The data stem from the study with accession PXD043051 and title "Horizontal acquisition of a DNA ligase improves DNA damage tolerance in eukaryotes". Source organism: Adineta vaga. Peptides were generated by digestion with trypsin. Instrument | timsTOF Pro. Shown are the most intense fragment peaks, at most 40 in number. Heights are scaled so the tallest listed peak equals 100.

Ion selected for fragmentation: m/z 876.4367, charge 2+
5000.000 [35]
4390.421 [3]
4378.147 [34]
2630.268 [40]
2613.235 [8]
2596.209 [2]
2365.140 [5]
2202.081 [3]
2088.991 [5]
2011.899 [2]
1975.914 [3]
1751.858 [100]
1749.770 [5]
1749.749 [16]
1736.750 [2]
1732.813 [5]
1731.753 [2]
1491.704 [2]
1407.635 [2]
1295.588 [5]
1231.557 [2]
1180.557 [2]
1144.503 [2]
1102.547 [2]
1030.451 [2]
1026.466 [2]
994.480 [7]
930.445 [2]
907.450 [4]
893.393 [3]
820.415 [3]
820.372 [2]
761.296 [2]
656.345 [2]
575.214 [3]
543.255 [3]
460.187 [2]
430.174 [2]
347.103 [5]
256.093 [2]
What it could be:
1) RNNQIVMEMDFINK, 60%
Neutral mass: 1750.859 Da
Assigned peaks: 1231.557 (b10+); 1491.704 (b12+); 1751.858 (precursor+)